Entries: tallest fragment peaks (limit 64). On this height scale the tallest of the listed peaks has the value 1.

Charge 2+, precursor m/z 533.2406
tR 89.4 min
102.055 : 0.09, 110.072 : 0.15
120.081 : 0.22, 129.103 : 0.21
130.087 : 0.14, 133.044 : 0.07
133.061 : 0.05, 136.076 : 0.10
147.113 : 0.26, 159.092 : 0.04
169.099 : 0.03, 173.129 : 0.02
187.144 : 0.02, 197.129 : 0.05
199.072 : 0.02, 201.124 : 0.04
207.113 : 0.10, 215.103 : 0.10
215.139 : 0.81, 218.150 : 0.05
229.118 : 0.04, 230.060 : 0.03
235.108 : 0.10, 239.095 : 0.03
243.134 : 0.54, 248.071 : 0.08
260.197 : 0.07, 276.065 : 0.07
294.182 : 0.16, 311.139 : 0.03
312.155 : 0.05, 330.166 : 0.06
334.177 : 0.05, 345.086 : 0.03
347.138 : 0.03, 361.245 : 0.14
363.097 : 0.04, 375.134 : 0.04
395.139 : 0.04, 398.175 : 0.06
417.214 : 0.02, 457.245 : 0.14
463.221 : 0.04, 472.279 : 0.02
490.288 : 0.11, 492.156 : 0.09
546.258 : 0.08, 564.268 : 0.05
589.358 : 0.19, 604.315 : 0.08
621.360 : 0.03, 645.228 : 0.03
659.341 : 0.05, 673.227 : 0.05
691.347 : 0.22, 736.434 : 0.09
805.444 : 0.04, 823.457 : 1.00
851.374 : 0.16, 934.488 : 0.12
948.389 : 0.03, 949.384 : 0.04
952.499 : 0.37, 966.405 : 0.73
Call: VN(deam)C(cam)SFYFK
Confidence in the match: confident
Formula: C50H68N10O14S; Calculated mass: 1064.4637 Da; Precursor mass error: +2.7 ppm; Share of listed intensity explained: 36%; Cleavages seen: 7 of 7; Precursor neutral mass: 1064.467 Da
Fragment matches:
102.055 : 0.09 "?", 110.072 : 0.15 "?"
120.081 : 0.22 "imm F", 129.103 : 0.21 "y1-H2O"
130.087 : 0.14 "y1-NH3", 133.044 : 0.07 "imm C(cam)"
133.061 : 0.05 "?", 136.076 : 0.10 "imm Y"
147.113 : 0.26 "y1", 159.092 : 0.04 "?"
169.099 : 0.03 "?", 173.129 : 0.02 "?"
187.144 : 0.02 "?", 197.129 : 0.05 "?"
199.072 : 0.02 "?", 201.124 : 0.04 "?"
207.113 : 0.10 "?", 215.103 : 0.10 "b2"
215.139 : 0.81 "?", 218.150 : 0.05 "?"
229.118 : 0.04 "?", 230.060 : 0.03 "?"
235.108 : 0.10 "?", 239.095 : 0.03 "?"
243.134 : 0.54 "?", 248.071 : 0.08 "?"
260.197 : 0.07 "?", 276.065 : 0.07 "?"
294.182 : 0.16 "y2", 311.139 : 0.03 "?"
312.155 : 0.05 "?", 330.166 : 0.06 "?"
334.177 : 0.05 "?", 345.086 : 0.03 "internal N(deam)C(cam)S-H2O"
347.138 : 0.03 "a3", 361.245 : 0.14 "?"
363.097 : 0.04 "internal N(deam)C(cam)S", 375.134 : 0.04 "b3"
395.139 : 0.04 "internal C(cam)SF", 398.175 : 0.06 "internal SFY"
417.214 : 0.02 "?", 457.245 : 0.14 "y3"
463.221 : 0.04 "?", 472.279 : 0.02 "?"
490.288 : 0.11 "?", 492.156 : 0.09 "?"
546.258 : 0.08 "?", 564.268 : 0.05 "?"
589.358 : 0.19 "?", 604.315 : 0.08 "y4"
621.360 : 0.03 "?", 645.228 : 0.03 "?"
659.341 : 0.05 "?", 673.227 : 0.05 "?"
691.347 : 0.22 "y5", 736.434 : 0.09 "?"
805.444 : 0.04 "?", 823.457 : 1.00 "?"
851.374 : 0.16 "y6", 934.488 : 0.12 "?"
948.389 : 0.03 "y7-H2O", 949.384 : 0.04 "y7-NH3"
952.499 : 0.37 "?", 966.405 : 0.73 "y7"

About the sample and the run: Sample organism: Homo sapiens. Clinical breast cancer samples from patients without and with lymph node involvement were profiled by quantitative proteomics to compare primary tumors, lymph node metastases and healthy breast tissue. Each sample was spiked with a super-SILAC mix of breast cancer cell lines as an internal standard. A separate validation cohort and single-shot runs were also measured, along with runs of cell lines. Sample details: material: cell line. Proteins were digested with trypsin. Frag. method: HCD.